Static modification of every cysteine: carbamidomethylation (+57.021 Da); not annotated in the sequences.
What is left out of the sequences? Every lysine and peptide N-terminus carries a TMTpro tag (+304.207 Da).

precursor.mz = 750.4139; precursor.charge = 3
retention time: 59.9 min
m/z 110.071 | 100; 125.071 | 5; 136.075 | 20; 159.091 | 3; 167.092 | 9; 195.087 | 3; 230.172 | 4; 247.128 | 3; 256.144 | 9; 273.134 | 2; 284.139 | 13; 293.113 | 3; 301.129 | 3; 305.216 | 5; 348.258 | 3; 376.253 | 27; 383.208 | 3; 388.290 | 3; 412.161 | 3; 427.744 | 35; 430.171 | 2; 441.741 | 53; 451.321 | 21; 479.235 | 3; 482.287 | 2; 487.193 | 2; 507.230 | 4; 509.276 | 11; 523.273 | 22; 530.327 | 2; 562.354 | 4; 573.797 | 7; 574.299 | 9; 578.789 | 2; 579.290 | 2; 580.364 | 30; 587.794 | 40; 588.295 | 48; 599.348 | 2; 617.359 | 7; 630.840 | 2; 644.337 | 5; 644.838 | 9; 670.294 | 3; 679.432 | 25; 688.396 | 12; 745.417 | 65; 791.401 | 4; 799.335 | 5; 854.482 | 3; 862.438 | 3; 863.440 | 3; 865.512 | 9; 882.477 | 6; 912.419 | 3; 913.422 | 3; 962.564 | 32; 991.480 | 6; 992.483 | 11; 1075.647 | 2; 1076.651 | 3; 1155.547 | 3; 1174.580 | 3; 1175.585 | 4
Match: APGSAGHYELPWVEK (confidence 99%)
Elemental formula: C92[13C]14H159N21[15N]4O28
Theoretical neutral mass: 2248.2137 Da
Share of listed intensity explained: 82%
Backbone bonds with an ion: 13 of 14
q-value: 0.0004
Protein match: Replication factor C subunit 2 (RFC2, P35250)
Position in protein: 27-41
Precursor neutral mass: 2248.220 Da
Order not shown by the fragments: P2-G3
Fragment ions:
immonium H: 110.071
immonium Y: 136.075
immonium W: 159.091
internal GH-CO: 167.092
internal GH: 195.087
internal PW-CO: 256.144
internal HY-CO: 273.134
internal PW: 284.139
internal YE: 293.113
internal HY: 301.129
whole tag: 305.216
a1: 348.258
b1: 376.253
internal PWV: 383.208
internal HYE-H2O: 412.161
internal HYE: 430.171
b7²⁺: 441.741
y1: 451.321
internal GHYE: 487.193
internal PGSAGH: 507.230
b8²⁺: 523.273
b3: 530.327
y2-H2O: 562.354
b9-H2O²⁺: 578.789
b9-H2O²⁺+i: 579.290
y2: 580.364
b9²⁺: 587.794
b9²⁺+i: 588.295
b4-H2O: 599.348
b4: 617.359
b10²⁺: 644.337
y3: 679.432
b5: 688.396
b6: 745.417
a7: 854.482
y4: 865.512
b7: 882.477
y5: 962.564
y6: 1075.647
y6+i: 1076.651
b9: 1174.580
b9+i: 1175.585

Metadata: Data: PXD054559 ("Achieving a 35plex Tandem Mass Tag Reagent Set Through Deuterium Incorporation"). This one is from Homo sapiens. Conditions of this sample: material: cells. Enzyme used for proteolysis: trypsin. Peptide fragmentation: HCD.